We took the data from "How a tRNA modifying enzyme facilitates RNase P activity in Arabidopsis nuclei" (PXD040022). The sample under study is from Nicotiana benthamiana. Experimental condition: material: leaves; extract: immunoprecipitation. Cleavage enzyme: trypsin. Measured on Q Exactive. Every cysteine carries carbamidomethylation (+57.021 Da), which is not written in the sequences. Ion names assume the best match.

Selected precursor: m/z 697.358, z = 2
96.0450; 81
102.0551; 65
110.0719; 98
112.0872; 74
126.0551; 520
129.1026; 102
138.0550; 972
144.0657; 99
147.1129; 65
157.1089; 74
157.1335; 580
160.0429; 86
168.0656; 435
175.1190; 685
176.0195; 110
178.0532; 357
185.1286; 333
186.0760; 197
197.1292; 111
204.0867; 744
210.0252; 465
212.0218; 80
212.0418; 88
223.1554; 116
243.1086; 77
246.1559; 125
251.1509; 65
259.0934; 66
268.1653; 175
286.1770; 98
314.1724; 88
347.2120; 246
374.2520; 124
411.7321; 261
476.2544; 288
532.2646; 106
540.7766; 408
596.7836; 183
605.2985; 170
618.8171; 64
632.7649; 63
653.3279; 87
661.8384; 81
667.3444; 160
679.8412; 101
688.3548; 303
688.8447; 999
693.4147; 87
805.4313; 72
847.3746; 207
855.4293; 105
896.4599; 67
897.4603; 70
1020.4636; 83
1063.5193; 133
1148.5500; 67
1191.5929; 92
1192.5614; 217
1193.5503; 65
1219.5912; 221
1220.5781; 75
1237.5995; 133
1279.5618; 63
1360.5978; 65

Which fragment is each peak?
- 102.06: imm(E)
- 112.09: imm(R-NH3)
- 157.11: y1-H2O
- 157.13: a2
- 175.12: y1
- 185.13: b2
- 246.16: y2
- 259.09: internal EE
- 286.18: a3
- 314.17: b3
- 347.21: y5^2
- 374.25: y3
- 411.73: y6^2
- 476.25: y7^2
- 532.26: y8-NH3^2
- 540.78: y8^2
- 596.78: y9-NH3^2
- 605.30: y9^2
- 653.33: y10-NH3^2
- 661.84: y10^2
- 688.35: precursor-H2O^2
- 688.84: precursor-NH3^2
- 693.41: y5
- 805.43: y6-NH3
- 1020.46: b8
- 1063.52: y8-NH3
- 1148.55: b9
- 1191.59: a10
- 1192.56: y9-NH3
- 1219.59: b10

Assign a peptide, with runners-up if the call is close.
AIEEEEYRKAR [0.99]

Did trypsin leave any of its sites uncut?
2 missed: after R8 and K9.

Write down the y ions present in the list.
y1, y2, y3, y5, y6, y7, y8, y9 and y10.

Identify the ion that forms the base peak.
The peak at m/z 688.8447 is the ion precursor-NH3^2, which here means the whole peptide after loss of ammonia.

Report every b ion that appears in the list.
b2, b3, b8, b9 and b10.